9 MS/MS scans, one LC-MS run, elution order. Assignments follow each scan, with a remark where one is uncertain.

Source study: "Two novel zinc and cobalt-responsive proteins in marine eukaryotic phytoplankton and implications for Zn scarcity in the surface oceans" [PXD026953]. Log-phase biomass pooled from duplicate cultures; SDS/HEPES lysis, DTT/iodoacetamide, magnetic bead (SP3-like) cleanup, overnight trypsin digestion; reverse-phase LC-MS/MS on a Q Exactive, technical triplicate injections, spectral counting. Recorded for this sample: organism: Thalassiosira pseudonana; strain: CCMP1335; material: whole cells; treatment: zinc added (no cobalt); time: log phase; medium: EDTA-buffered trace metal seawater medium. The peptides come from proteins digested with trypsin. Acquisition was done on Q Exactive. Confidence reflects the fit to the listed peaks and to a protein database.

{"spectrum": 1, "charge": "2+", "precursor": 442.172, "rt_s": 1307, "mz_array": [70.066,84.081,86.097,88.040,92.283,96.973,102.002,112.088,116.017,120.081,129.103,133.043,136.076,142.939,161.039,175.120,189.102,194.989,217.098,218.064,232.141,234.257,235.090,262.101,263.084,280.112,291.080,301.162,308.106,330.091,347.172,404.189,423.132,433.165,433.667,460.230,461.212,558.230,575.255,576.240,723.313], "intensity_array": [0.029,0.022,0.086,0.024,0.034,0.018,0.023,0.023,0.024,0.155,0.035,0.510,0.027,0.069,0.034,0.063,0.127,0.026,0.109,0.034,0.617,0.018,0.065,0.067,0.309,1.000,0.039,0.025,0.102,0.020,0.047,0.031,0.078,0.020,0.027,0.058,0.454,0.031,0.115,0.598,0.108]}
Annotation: immonium D (88.040), immonium R-NH3 (112.088), immonium F (120.081), a1 (133.043), y1 (175.120), y2 (232.141), a2 (280.112), b2 (308.106), y3 (347.172), y4 (404.189), b3 (423.132), prec-H2O(2+) (433.165), prec-NH3(2+) (433.667), y5 (461.212), y6-H2O (558.230), y6 (576.240), y7 (723.313)
Likeliest peptide: C(+57.02)FDGGN(+0.98)GR
Conf.: 99%
PTMs: carbamidomethylation on C1 and deamidation on N6
Matched intensity: 73%
Order not fixed by the main ion series: none

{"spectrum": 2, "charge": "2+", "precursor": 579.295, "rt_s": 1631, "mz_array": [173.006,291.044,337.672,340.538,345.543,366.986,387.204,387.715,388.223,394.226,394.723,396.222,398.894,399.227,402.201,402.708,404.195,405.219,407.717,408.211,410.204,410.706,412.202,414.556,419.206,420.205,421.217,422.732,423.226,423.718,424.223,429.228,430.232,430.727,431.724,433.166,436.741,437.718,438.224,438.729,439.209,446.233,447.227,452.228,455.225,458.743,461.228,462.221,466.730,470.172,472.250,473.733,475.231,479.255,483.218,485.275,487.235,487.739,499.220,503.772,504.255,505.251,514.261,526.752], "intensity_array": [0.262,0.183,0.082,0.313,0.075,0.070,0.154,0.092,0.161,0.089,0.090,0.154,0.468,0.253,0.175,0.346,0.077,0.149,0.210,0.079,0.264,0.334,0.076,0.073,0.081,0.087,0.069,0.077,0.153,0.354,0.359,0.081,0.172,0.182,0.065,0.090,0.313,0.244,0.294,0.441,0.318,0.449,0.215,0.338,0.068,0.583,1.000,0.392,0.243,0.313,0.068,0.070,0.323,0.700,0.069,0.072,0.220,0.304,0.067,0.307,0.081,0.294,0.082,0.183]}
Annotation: y3 (388.223), b4 (429.228), b9-NH3(2+) (483.218), y4 (485.275)
Likeliest peptide: GTRNNEPNVR selected as M+1
Conf.: 35%
Runners-up: anything else 65%

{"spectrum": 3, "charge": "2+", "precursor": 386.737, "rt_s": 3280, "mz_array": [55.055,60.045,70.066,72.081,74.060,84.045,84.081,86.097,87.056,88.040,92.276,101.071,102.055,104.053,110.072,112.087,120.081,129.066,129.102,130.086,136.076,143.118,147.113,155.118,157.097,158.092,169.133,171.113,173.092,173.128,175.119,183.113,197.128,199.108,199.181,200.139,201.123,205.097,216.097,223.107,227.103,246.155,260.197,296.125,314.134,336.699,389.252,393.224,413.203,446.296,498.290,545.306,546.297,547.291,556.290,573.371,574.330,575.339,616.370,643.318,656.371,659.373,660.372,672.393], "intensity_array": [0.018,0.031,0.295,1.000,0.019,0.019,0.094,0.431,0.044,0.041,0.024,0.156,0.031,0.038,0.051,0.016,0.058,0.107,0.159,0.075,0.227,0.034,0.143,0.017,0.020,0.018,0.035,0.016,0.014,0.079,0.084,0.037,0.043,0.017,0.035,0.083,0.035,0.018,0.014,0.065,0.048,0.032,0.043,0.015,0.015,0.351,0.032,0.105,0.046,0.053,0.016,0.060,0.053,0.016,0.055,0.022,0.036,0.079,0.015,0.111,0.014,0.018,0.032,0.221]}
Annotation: immonium S (60.045), immonium P (70.066), immonium V (72.081), immonium E-H2O (84.045), immonium K-NH3 (84.081), immonium L/I (86.097), immonium E (102.055), y1-H2O (129.102), y1-NH3 (130.086), y1 (147.113), a2 (169.133), b2 (197.128), int PE-CO (199.108), int PE (227.103), y2 (260.197), int PES-H2O (296.125), int PES (314.134), y6(2+) (336.699), b4 (413.203), y4 (446.296), y5 (575.339), y6 (672.393)
Likeliest peptide: VPESVLK selected as M+1
Conf.: 99%
PTMs: none
Matched intensity: 62%
Order not fixed by the main ion series: none

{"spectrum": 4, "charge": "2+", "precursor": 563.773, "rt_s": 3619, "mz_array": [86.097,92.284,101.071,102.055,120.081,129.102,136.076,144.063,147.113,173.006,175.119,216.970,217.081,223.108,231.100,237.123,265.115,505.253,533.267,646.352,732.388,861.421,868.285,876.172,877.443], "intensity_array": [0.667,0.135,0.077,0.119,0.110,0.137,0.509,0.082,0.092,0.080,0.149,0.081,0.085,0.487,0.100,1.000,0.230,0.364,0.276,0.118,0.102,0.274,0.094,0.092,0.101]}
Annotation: immonium Q (101.071), immonium E (102.055), immonium Y (136.076), y1 (175.119), a2 (237.123), b2 (265.115), y4 (505.253), y6 (732.388), y7 (861.421)
Likeliest peptide: TYEQVAC(+57.02)VR selected as M+1
Conf.: 98%
PTMs: carbamidomethylation on C7
Matched intensity: 51%
Order not fixed by the main ion series: T1-Y2, Q4-V5, A6-V8

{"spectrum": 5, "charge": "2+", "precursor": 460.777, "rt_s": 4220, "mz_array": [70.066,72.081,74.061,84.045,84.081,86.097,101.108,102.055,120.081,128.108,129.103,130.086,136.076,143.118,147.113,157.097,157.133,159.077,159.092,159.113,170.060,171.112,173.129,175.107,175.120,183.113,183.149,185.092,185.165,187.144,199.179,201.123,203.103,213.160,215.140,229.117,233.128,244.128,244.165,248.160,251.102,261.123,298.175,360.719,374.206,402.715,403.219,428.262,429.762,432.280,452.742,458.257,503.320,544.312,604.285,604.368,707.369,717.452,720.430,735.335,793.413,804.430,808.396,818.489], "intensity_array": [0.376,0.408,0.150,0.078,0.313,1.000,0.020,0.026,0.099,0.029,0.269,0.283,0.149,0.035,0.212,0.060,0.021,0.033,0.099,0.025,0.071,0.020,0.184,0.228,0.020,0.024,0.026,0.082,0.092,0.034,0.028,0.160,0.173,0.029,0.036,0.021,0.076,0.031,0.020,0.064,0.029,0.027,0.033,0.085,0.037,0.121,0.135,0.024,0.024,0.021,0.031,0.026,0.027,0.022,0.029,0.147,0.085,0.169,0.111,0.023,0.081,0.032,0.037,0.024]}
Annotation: a1 (74.061), immonium E-H2O (84.045), immonium K-NH3 (84.081), immonium L/I (86.097), immonium K (101.108), immonium E (102.055), y1-H2O (129.103), y1-NH3 (130.086), y1 (147.113), int LS-CO (173.129), a2 (175.107), int LS-H2O (183.113), b2-H2O (185.092), int TL-CO (187.144), int LS (201.123), b2 (203.103), int TL (215.140), b3-H2O (298.175), b4 (403.219), y5 (604.368), y6 (717.452)
Likeliest peptide: TTLSEKLK selected as M+1
Conf.: 75%
Runners-up: TTTKDLIK selected as M+1 5%; anything else 20%
Different peptides fit this precursor.

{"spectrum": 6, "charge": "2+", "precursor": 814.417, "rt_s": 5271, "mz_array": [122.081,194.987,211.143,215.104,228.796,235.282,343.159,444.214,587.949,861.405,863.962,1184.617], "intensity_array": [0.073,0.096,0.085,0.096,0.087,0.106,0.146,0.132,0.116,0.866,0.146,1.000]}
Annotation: int PL (211.143), b2 (215.104), b3 (343.159), b4 (444.214), y9 (861.405), y12 (1184.617)
Likeliest peptide: VDQTPLIPTESGTGGR
Conf.: 90%
PTMs: none
Matched intensity: 79%
Order not fixed by the main ion series: V1-D2, P5-I7, P8-R16

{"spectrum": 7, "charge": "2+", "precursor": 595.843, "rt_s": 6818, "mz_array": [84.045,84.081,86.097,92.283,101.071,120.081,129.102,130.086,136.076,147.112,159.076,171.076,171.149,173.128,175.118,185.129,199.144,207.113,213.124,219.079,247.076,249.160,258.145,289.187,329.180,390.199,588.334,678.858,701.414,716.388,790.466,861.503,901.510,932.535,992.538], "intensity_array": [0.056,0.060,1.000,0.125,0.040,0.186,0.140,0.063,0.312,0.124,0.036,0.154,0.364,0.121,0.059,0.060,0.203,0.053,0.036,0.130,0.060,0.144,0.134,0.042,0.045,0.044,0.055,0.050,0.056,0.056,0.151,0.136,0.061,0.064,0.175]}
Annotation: immonium E-H2O (84.045), immonium K-NH3 (84.081), immonium L/I (86.097), y1-H2O (129.102), y1-NH3 (130.086), y1 (147.112), b2 (258.145), b3 (329.180), y8 (861.503), y9 (932.535)
Likeliest peptide: KEASTDKLVAK selected as M+1
Conf.: 55%
Runners-up: VVYINLVENK 20%; anything else 25%
Different peptides fit this precursor.

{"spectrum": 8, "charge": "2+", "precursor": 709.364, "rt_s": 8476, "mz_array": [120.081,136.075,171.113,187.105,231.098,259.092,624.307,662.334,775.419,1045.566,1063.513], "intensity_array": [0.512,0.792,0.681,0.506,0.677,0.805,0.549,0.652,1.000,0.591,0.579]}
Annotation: int LG (171.113), a2 (231.098), b2 (259.092), b6-H2O (624.307), y6 (662.334), y7 (775.419), y10 (1045.566)
Likeliest peptide: EELGNVITDLDAK selected as M+1
Conf.: 90%
PTMs: none
Matched intensity: 67%
Order not fixed by the main ion series: G4-V6, T8-K13

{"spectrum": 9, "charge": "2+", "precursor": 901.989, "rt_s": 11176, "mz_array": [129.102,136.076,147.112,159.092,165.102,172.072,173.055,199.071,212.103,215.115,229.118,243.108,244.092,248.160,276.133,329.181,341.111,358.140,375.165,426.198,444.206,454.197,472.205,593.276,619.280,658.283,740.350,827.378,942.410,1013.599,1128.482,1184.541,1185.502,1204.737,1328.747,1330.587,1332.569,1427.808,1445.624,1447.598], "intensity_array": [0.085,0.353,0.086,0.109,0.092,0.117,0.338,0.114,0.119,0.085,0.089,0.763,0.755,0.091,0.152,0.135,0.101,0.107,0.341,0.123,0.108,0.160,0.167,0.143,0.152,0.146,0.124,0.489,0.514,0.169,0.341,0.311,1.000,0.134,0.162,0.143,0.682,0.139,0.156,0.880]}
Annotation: y1-H2O (129.102), immonium Y (136.076), y1 (147.112), b2 (212.103), b3-NH3 (358.140), b3 (375.165), b6-H2O (658.283), y9 (1013.599), y12 (1328.747), y13 (1427.808)
Likeliest peptide: NPYVDSINVVQAEILK selected as M+1
Conf.: 90%
PTMs: none
Matched intensity: 17%
Order not fixed by the main ion series: N1-P2, D5-I7, N8-L15